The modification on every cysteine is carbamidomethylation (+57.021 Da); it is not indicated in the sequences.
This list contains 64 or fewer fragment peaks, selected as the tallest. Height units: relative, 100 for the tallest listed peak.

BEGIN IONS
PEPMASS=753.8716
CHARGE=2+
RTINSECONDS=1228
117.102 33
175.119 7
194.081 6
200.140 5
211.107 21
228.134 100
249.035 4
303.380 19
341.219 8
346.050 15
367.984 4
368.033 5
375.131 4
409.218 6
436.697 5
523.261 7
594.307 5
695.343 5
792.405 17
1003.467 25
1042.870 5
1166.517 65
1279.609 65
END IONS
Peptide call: LNIYFQEFNYR - 90%
PTMs: none; Chemical formula: C72H99N17O19; Monoisotopic mass: 1505.7303 Da; Precursor error: -1.1 ppm; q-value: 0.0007; Protein: Epithelial sodium channel subunit beta (SCNN1B, P51168); Residues: 495-505; Species: Homo sapiens; Stretches of unproven order: L1-N2, F5-Y10
Peak assignments: {"175.119": "y1", "200.140": "a2", "211.107": "b2-NH3", "228.134": "b2", "341.219": "b3", "1003.467": "y7", "1166.517": "y8", "1279.609": "y9"}

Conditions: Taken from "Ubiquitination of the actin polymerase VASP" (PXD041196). The sample analysed here came from Homo sapiens. The study maps ubiquitination sites on the actin polymerase VASP. Myc-tagged human VASP was expressed in HEK293 cells treated with the proteasome inhibitor MG-132, immunoprecipitated, gel-purified and digested with ArgC or trypsin to identify ubiquitinated lysines. Sample conditions: strain: HEK293; material: immunoprecipitated Myc-VASP gel band; genotype: overexpression of Myc-tagged human VASP; treatment: MG-132; dose: 10 µM; time: 1 h; extract: Myc immunoprecipitation. Protease: trypsin. The spectra come from Q Exactive HF, and fragmentation was by HCD.